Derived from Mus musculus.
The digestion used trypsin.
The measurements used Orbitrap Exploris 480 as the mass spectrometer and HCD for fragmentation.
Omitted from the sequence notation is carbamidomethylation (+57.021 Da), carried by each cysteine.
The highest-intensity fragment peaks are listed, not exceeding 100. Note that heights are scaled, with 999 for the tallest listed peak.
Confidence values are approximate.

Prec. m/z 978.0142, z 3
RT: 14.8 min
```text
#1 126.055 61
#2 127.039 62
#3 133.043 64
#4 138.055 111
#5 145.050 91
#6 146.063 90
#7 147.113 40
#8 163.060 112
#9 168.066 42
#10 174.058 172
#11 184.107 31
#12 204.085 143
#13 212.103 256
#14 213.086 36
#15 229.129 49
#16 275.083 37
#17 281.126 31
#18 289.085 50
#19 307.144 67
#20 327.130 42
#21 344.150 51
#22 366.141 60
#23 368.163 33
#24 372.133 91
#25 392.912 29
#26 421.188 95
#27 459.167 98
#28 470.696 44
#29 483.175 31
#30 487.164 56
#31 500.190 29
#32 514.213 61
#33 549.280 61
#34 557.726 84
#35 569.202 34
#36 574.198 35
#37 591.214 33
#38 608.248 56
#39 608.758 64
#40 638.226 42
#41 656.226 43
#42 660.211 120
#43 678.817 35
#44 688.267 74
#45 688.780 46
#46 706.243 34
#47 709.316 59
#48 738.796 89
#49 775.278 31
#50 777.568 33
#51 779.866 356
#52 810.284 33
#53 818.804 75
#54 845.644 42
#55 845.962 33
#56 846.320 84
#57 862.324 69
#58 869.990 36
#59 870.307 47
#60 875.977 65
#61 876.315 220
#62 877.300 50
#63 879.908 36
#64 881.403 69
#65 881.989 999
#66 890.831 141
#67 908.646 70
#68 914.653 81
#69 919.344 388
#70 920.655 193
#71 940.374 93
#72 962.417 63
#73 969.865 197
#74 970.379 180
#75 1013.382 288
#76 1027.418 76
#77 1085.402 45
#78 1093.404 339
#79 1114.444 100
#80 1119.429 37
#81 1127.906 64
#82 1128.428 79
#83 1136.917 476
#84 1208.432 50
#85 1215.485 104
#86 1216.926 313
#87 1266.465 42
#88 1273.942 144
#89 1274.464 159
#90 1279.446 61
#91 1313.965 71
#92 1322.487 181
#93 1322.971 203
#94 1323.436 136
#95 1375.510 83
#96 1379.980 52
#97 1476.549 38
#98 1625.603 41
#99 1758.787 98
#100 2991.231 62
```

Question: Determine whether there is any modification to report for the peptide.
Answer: Yes; acetylation on the N-terminus.

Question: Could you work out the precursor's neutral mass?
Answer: It comes to 2931.021 Da, via (m/z − 1.00728) × 3.

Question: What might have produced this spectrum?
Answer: [Acetyl]-MDPNCSCSTGGSCTCTSSCACKNCK, probability 99%

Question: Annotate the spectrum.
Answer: 147.113 = y1; 307.144 = y2; 421.188 = y3; 549.280 = y4; 709.316 = y5; 940.374 = y7; 470.696 = y7²⁺; 1027.418 = y8; 514.213 = y8²⁺; 1114.444 = y9; 557.726 = y9²⁺; 1215.485 = y10; 608.248 = y10²⁺; 1375.510 = y11; 688.267 = y11²⁺; 1476.549 = y12; 738.796 = y12²⁺; 818.804 = y13²⁺; 862.324 = y14²⁺; 890.831 = y15²⁺; 919.344 = y16²⁺; 969.865 = y17²⁺; 1013.382 = y18²⁺; 1093.404 = y19²⁺; 1136.917 = y20²⁺; 1216.926 = y21²⁺; 1273.942 = y22²⁺; 1322.487 = y23²⁺; 881.989 = y23³⁺; 1379.980 = y24²⁺; 174.058 = b1; 289.085 = b2; 500.190 = b4; 660.211 = b5; 810.284 = y13-NH3²⁺; 1127.906 = y20-H2O²⁺; 1208.432 = y21-NH3²⁺; 1313.965 = y23-NH3²⁺; 146.063 = a1; 184.107 = internal-PN-CO; 212.103 = internal-PN; 213.086 = internal-DP; 275.083 = internal-NC; 327.130 = internal-DPN; 372.133 = internal-PNC; 459.167 = internal-PNCS; 487.164 = internal-DPNC; 133.043 = imm C(cam)